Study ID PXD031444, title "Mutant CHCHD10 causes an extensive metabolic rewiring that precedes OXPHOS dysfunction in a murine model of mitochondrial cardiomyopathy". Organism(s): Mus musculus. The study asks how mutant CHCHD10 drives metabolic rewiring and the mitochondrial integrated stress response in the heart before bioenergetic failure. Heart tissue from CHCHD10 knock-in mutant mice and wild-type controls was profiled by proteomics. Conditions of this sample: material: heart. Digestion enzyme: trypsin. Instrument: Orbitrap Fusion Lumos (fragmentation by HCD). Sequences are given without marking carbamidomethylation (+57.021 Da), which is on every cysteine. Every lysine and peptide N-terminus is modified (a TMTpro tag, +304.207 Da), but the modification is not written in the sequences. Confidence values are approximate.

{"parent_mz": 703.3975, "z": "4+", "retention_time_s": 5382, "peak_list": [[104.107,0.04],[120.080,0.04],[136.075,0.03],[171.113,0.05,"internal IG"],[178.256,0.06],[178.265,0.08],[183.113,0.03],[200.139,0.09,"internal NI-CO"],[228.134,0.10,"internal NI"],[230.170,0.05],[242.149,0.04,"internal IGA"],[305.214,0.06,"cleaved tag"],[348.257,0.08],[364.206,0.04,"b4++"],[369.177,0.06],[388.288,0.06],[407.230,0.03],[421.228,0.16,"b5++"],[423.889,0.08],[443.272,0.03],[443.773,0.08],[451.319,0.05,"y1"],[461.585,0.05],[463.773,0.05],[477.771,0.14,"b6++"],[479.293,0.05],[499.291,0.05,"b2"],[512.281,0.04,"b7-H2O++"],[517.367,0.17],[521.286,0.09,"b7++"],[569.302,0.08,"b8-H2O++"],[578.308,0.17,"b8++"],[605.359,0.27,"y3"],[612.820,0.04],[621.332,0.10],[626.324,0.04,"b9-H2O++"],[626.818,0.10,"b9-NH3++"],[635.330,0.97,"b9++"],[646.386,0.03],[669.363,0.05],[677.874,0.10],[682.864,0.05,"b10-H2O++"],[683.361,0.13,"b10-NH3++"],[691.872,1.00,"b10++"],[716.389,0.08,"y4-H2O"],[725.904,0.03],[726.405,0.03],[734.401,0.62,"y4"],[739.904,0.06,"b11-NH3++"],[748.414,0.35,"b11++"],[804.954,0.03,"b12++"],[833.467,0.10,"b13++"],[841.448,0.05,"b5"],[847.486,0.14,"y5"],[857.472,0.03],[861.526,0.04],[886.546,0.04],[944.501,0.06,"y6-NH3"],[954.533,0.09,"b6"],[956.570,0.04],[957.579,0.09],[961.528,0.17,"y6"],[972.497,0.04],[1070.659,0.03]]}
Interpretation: GHLDNISNNLLIGAINIEN[Ammonia-loss]GK
Confidence in the match: moderate, 75%
Alternatives: other, very low, 25%